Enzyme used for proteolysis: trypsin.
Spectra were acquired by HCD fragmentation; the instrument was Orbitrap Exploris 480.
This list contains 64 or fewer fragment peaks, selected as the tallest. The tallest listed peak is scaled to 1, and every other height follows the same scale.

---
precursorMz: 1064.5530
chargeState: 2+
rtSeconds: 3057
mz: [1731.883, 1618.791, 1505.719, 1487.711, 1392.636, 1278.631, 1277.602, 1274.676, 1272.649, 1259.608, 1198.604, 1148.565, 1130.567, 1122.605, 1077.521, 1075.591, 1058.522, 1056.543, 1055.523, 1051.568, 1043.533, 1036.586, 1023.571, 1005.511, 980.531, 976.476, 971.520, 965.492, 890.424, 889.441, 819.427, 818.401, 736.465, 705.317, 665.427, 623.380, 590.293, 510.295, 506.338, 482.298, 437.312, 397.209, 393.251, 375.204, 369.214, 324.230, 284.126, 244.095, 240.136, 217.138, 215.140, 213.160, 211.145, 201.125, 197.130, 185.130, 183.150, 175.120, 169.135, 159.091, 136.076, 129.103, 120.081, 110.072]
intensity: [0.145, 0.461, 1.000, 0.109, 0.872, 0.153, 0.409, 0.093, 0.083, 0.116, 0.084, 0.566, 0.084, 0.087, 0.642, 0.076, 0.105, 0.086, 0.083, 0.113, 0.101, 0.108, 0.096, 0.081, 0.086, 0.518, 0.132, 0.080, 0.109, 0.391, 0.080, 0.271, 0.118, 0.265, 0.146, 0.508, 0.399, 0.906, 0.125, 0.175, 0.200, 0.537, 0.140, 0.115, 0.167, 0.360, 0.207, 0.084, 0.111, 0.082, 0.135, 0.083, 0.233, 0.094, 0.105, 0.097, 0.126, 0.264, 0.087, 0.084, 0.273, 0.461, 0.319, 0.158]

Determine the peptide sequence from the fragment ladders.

With a charge of 2+, the precursor at m/z 1064.5530 amounts to 2127.091 Da as a neutral molecule.

From the C-terminus, the y series, with water plus one proton (19.018) as its origin:
y1 175.120: +156.102 = R
y3 375.204: +200.084 = a gap that could be A + E
y5 590.293: +215.089 = a gap that could be N + T, or Q + S
y6 705.317: +115.024 = D
y7 818.401: +113.084 = L/I
y8 889.441: +71.040 = A
y9 976.476: +87.035 = S
y10 1077.521: +101.045 = T
y11 1148.565: +71.044 = A
y12 1277.602: +129.037 = E
y13 1392.636: +115.034 = D
y14 1505.719: +113.083 = L/I
y15 1618.791: +113.072 = L/I
y16 1731.883: +113.092 = L/I
What remains between the final y ion and the whole peptide (MH+)? 396.22 = a gap that this step does not resolve

b ladder from the N-terminus, baseline proton = 1.007:
b(n) 284.126: +283.119 = a gap that could be P + W
b(n) 397.209: +113.083 = L/I
b(n) 510.295: +113.086 = L/I
b(n) 623.380: +113.085 = L/I
b(n) 736.465: +113.085 = L/I
b(n) 980.531: +244.066 = a gap that could be D + E
b(n) 1051.568: +71.037 = A

That gives [283.119]LLLLDEATSALD[215.089][200.084]R; these steps do not settle the rest. Any L could be I.

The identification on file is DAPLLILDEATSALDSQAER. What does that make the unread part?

DAP weighs 283.117, for the gap of 283.119.
SQ weighs 215.091, for the gap of 215.089.
AE weighs 200.080, for the gap of 200.084.
Its calculated mass is 2127.070 Da, and the precursor gives 2127.091.

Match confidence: 99%
Interpreted peaks: 175.120 -> y1, 183.150 -> int PL-CO, 185.130 -> int AL, 211.145 -> int PL, 284.126 -> b3, 324.230 -> int PLL, 369.214 -> a4, 375.204 -> y3, 397.209 -> b4, 437.312 -> int PLLI, 482.298 -> a5, 510.295 -> b5, 590.293 -> y5, 623.380 -> b6, 665.427 -> int PLLILD, 705.317 -> y6, 736.465 -> b7, 818.401 -> y7, 889.441 -> y8, 971.520 -> y18²⁺, 976.476 -> y9, 980.531 -> b9, 1023.571 -> a10, 1051.568 -> b10, 1077.521 -> y10, 1148.565 -> y11, 1259.608 -> y12-H2O, 1277.602 -> y12, 1392.636 -> y13, 1487.711 -> y14-H2O, 1505.719 -> y14, 1618.791 -> y15, 1731.883 -> y16